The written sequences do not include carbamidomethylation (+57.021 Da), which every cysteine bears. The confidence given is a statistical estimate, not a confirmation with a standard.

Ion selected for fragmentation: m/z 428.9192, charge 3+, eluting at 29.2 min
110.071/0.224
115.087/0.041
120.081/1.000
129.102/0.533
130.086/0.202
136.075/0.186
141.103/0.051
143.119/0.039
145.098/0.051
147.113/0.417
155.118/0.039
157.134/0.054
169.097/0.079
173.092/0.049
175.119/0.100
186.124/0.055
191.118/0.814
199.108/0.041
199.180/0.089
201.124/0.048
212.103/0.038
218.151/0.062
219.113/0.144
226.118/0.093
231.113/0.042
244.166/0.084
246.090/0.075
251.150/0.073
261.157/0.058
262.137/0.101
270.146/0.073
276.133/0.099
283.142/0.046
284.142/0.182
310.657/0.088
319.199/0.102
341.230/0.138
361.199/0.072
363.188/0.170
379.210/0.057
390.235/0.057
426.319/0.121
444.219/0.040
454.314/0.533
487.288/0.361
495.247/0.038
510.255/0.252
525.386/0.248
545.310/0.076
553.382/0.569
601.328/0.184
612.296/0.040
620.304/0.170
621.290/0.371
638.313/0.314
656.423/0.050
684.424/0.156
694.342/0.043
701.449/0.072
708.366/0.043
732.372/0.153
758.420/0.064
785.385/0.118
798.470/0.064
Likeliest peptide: RAILVMNPATAK
Match confidence: 0.99
Lower-ranked matches: none
Mass error: -2.0 ppm
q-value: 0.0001
Measured neutral mass: 1283.736 Da
Order taken from the database: R1-I3
Matched peaks: 129.102: y1-H2O | 130.086: y1-NH3 | 147.113: y1 | 201.124: y2-NH3 | 218.151: y2 | 270.146: internal PAT | 283.142: internal NPA | 319.199: y3 | 341.230: b3 | 390.235: y4 | 426.319: a4 | 454.314: b4 | 487.288: y5 | 525.386: a5 | 553.382: b5 | 601.328: y6 | 684.424: b6 | 732.372: y7 | 798.470: b7

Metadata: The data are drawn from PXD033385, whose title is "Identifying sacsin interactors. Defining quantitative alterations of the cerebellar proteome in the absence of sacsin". The study's record names Homo sapiens and Mus musculus. Recorded for this sample: strain: C57BL/6; material: cerebellum; genotype: Sacs knockout; extract: whole tissue lysate (8 M urea); method: Orbitrap Exploris 480. Peptides were produced with trypsin as the protease. Fragmentation: HCD.